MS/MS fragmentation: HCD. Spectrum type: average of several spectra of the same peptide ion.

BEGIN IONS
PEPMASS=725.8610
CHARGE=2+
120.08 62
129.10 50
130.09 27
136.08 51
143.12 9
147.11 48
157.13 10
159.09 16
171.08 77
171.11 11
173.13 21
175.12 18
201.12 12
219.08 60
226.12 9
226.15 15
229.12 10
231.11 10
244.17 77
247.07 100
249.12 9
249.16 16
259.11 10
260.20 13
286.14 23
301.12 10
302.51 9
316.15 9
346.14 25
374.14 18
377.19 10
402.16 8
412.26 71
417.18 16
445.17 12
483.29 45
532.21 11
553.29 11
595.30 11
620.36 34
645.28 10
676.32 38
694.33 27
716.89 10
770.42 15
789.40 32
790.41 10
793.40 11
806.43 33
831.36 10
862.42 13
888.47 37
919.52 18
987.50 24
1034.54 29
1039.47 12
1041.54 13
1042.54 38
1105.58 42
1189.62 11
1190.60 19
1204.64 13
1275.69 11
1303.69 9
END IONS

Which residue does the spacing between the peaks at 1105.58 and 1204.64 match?
Between the peaks lies a gap of 99.06, matching valine (V), for which the residue mass is 99.07.

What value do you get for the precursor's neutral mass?
It comes to 1449.707 Da, via (m/z − 1.00728) × 2.

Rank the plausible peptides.
#1 N[+0.9840]MVADLWHAPAPK, probability 0.99

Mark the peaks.
147.11,y1
244.17,y2
412.26,y4
483.29,y5
620.36,y6
806.43,y7
919.52,y8
1034.54,y9
1105.58,y10
553.29,y10^2
1204.64,y11
247.07,b2
346.14,b3
417.18,b4
532.21,b5
645.28,b6
831.36,b7
1039.47,b9
129.10,y1-H2O
130.09,y1-NH3
226.15,y2-H2O
789.40,y7-NH3
219.08,a2
143.12,int. VA-CO
171.11,int. VA
201.12,int. DL-CO
229.12,int. DL
231.11,int. MV
286.14,int. VAD
377.19,int. HAPA
159.09,immonium W
790.41,y7-NH3+i

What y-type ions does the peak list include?
y1, y2, y4, y5, y6, y7, y8, y9, y10 and y11.

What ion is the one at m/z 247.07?
Assignment for m/z 247.07: b2, i.e. the first 2 residues (NM), charge 1+.